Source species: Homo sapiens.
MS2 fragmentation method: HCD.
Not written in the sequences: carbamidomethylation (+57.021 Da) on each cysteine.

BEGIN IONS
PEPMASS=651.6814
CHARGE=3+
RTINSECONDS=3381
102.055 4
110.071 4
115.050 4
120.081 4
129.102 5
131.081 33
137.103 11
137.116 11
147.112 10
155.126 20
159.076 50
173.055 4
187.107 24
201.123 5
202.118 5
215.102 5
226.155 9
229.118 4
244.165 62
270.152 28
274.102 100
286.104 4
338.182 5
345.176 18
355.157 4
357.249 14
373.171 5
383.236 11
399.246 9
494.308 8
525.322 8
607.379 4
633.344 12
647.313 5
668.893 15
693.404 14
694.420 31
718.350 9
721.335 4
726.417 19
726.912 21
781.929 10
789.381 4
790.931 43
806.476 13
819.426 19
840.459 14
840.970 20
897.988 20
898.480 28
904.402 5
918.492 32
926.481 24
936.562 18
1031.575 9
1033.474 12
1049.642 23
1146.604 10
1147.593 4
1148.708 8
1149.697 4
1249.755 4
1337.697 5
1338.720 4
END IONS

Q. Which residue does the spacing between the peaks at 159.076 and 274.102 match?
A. The interval measures 115.026 and matches aspartate (D), residue mass 115.027.

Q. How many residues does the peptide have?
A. 18 amino acid residues.

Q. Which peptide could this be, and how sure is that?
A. TGDVEDSTVLKSLHLPKN
Estimated confidence: almost certain, 99%
Other candidates: none found

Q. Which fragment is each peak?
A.
| m/z | ion |
|---|---|
| 102.055 | imm(E) |
| 110.071 | imm(H) |
| 115.050 | y_1-H2O |
| 131.081 | y_2++ |
| 159.076 | b_2 |
| 173.055 | internal GD |
| 187.107 | internal DV-CO |
| 201.123 | internal TV |
| 215.102 | internal DV |
| 226.155 | internal PK |
| 229.118 | internal VE |
| 274.102 | b_3 |
| 338.182 | internal SLH |
| 345.176 | a_4 |
| 355.157 | b_4-H2O |
| 373.171 | b_4 |
| 525.322 | y_9++ |
| 668.893 | y_12++ |
| 726.417 | y_13++ |
| 726.912 | y_13++ 13C |
| 781.929 | y_14-H2O++ |
| 790.931 | y_14++ |
| 840.459 | y_15++ |
| 897.988 | y_16++ |
| 904.402 | b_9 |
| 926.481 | y_17++ |
| 936.562 | y_8 |
| 1049.642 | y_9 |
| 1148.708 | y_10 |
| 1249.755 | y_11 |

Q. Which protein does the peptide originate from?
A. FAS-associated factor 1 (FAF1, Q9UNN5), residues 147 to 164.